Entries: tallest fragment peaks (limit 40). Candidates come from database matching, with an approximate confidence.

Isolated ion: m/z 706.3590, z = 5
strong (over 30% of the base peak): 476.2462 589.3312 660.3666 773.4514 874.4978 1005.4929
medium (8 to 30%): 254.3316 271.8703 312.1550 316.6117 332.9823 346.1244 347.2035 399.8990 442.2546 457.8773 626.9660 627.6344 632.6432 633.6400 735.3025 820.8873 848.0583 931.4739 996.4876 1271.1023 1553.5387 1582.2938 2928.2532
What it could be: {"THTEGVTIGNHTPHGQAASIWTEDLTLALETAR": "90%"}
Modified residues: none; Elemental formula: C152H239N45O52; Theoretical neutral mass: 3526.7441 Da; Precursor error: +4.1 ppm; Bond coverage: 8 of 32; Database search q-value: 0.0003; Taxon: Sparus aurata; Order not fixed by the main ion series: T1-I20, W21-D24, T31-R33
Annotated peaks: 346.1244 -> TED internal; 347.2035 -> y3; 476.2462 -> y4; 589.3312 -> y5; 660.3666 -> y6; 773.4514 -> y7; 874.4978 -> y8; 996.4876 -> b20-H2O++; 1005.4929 -> b20++; 1271.1023 -> b24++

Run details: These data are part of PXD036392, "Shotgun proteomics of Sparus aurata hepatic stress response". Derived from Sparus aurata. Conditions of this sample: material: liver; trial: overcrowding; time: 54 days. The protease here was trypsin. These spectra were measured on Q Exactive.